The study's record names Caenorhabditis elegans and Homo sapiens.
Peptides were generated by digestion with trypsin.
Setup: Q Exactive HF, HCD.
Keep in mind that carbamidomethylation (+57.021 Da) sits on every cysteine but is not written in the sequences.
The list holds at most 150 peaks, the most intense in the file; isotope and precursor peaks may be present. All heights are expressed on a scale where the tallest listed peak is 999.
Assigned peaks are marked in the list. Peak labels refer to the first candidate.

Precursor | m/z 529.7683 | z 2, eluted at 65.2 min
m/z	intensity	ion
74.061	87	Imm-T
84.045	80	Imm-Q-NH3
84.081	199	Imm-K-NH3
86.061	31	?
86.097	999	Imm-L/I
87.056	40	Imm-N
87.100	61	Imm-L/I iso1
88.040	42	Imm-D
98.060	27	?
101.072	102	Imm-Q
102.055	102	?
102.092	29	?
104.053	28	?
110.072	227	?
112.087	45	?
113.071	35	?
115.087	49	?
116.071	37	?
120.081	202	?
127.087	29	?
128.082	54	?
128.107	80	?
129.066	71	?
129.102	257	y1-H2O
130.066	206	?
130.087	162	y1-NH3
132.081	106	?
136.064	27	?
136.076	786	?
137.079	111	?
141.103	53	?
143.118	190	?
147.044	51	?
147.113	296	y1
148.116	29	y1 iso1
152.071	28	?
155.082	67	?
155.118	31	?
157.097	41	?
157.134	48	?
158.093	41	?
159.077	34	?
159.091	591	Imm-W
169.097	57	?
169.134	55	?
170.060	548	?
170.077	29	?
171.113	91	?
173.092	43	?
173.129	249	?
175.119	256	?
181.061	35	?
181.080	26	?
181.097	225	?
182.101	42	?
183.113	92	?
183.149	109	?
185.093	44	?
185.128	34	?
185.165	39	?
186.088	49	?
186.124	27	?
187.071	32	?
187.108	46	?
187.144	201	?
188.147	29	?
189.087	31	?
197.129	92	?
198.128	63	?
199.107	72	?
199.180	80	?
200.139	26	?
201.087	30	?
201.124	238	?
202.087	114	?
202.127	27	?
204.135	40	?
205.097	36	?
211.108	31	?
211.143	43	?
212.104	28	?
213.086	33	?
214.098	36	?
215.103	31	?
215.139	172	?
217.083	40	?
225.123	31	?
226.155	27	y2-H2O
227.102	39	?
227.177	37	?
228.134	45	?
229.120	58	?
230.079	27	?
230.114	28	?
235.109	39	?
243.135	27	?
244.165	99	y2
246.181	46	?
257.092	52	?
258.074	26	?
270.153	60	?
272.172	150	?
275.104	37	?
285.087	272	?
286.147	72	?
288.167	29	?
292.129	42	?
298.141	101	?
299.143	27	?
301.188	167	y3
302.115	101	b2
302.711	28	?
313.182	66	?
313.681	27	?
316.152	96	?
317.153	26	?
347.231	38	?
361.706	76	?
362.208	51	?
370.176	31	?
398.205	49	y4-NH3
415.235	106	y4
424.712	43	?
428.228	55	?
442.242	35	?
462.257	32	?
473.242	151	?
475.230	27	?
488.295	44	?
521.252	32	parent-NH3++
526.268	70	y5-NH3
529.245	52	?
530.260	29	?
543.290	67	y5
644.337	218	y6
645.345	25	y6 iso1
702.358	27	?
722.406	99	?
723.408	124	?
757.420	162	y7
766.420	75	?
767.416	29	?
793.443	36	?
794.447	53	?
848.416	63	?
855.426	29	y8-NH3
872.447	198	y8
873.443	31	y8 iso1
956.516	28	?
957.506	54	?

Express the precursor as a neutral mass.
Using (m/z − 1.00728) × 2, the mass is 1057.522 Da.

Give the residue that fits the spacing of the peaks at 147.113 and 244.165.
The peaks are 97.052 apart, matching proline (P) with residue mass 97.053.

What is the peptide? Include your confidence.
* WDLTQNGPK, secure

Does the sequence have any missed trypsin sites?
Zero.

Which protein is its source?
IgGFc-binding protein-like (CELE_T01D3.6, G5EDT4, Caenorhabditis elegans), residues 824 to 832.

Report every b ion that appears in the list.
b2.